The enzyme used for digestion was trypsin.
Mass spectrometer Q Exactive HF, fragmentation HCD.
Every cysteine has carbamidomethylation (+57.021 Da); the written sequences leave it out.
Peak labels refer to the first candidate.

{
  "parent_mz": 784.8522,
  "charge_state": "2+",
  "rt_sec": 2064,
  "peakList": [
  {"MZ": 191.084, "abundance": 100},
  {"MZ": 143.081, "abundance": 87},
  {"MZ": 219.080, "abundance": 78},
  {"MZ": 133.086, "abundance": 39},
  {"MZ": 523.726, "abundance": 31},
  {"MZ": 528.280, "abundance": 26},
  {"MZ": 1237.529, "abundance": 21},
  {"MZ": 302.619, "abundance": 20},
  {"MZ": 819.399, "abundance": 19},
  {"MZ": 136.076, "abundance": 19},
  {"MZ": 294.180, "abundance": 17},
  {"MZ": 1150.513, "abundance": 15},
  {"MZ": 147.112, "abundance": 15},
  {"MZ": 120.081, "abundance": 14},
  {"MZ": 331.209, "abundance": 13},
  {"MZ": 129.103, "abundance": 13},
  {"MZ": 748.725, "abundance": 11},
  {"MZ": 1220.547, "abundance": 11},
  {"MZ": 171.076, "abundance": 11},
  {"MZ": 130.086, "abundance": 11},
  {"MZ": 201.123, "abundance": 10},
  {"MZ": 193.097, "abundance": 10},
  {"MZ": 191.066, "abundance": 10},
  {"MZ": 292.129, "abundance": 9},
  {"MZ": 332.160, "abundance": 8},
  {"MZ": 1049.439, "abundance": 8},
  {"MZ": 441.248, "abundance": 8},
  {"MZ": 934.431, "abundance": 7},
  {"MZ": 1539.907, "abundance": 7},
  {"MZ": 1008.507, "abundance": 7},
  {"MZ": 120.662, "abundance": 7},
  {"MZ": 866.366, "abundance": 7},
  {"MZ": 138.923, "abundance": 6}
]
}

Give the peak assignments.
y1 = 147.112, y2 = 294.180, y3 = 441.248, y4 = 528.280, y6 = 819.399, y7 = 934.431, y8 = 1049.439, y9 = 1150.513, y10 = 1237.529, b2 = 219.080, b3 = 332.160, y1-18 = 129.103, y1-17 = 130.086, a2 = 191.084, internal LS = 201.123, internal YQ = 292.129, Imm-F = 120.081, Imm-Y = 136.076

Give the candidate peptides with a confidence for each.
SMLSTDDYQSFFK
Reliability: 0.99

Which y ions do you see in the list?
y1, y2, y3, y4, y6, y7, y8, y9 and y10.

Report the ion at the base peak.
m/z 191.084 corresponds to a2, i.e. the first 2 residues (SM), charge 1+, minus CO.

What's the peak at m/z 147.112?
The peak at m/z 147.112 is assigned to y1, which represents the last residue (K), charge 1+.

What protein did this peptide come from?
Rhoptry-associated protein 2 (PF3D7_0501600, Q8I484), residues 107 to 119.